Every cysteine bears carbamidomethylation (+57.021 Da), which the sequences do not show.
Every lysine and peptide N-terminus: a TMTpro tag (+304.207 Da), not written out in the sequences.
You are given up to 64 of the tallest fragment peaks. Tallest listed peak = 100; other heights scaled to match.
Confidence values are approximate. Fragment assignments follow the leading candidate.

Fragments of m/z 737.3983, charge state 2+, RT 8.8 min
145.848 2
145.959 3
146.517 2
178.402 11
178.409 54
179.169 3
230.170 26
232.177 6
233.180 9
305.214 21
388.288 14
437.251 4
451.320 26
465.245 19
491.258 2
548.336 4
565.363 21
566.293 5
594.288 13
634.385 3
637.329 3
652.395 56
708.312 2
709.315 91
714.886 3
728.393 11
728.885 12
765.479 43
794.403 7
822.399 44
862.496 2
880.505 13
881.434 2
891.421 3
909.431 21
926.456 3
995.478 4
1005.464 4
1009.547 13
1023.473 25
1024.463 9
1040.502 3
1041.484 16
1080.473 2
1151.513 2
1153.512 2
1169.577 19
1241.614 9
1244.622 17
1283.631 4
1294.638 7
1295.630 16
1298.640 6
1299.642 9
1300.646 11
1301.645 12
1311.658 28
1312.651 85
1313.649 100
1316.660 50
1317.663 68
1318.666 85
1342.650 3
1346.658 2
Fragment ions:
y1 +K	451.320
y2 +N	565.363
y3 +S	652.395
y4 +I	765.479
y5 +D	880.505
y6 +E	1009.547
b1 +C	465.245
b2 +E	594.288
b3 +D	709.315
b4 +I	822.399
b5 +S	909.431
b6 +N	1023.473
y2-NH3	548.336
y3-H2O	634.385
y5-H2O	862.496
b5-H2O	891.421
b6-H2O	1005.464
a1	437.251
a2	566.293
a4	794.403
a5	881.434
a6	995.478
prec-H2O^2	728.393
prec-NH3^2	728.885
intact tag	305.214
Top hit: CEDISNK (high, 99%)
Modified residues: only the fixed ones
Calculated monoisotopic mass: 1472.7790 Da
Error: +2.0 ppm
Matched intensity: 40%
Bonds covered: 6 of 6
Protein match: SWI/SNF-related matrix-associated actin-dependent regulator of chromatin subfamily A containing DEAD/H box 1 (SMARCAD1, Q9H4L7)
Precursor neutral mass: 1472.782 Da

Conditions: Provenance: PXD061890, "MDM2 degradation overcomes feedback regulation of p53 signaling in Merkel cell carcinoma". This sample is of Homo sapiens origin. Digestion of the proteins employed trypsin. The fragmentation method was HCD, and the measurements were made on Orbitrap Fusion Lumos.